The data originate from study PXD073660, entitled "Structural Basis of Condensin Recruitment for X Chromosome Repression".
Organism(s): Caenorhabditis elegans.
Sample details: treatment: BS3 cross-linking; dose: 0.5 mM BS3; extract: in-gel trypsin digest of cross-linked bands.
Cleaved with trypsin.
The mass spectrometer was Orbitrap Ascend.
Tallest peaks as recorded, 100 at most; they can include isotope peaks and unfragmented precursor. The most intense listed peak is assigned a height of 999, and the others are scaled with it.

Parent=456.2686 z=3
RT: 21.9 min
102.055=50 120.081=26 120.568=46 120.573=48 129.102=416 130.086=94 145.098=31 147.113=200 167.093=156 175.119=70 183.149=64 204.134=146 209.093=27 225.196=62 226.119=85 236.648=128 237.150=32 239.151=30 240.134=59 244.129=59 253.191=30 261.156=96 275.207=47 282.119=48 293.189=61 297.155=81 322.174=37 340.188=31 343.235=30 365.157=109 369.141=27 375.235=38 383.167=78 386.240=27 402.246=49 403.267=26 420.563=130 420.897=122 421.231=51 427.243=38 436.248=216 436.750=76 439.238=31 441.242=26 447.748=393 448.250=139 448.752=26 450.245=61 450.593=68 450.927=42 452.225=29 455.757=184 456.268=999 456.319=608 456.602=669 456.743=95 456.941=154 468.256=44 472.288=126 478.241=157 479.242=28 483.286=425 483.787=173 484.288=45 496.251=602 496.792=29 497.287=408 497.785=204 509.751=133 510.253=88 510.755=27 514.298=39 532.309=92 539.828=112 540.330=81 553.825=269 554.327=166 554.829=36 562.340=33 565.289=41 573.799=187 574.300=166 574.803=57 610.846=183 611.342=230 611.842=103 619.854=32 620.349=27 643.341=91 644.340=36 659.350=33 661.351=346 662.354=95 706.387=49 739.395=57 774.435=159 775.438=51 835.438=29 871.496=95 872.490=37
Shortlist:
#1 RRPIE(+57.02)ANVINK - toss-up
#2 (+57.02)-RRPIEANVINK - long shot
Positional isomers that this scan does not fully resolve.
Annotation for the first candidate:
456.27: prec^3+
456.60: prec^3+ iso1
129.10: y1-H2O
497.29: b8^2+
447.75: b7^2+
553.83: b9^2+
497.79: b8^2+ iso1
147.11: y1
610.85: b10^2+
554.33: b9^2+ iso1
456.94: prec^3+ iso2
448.25: b7^2+ iso1
261.16: y2
130.09: y1-NH3
450.59: prec-NH3^3+
244.13: y2-NH3
450.93: prec-NH3^3+ iso1
554.83: b9^2+ iso2
439.24: b7-NH3^2+
448.75: b7^2+ iso2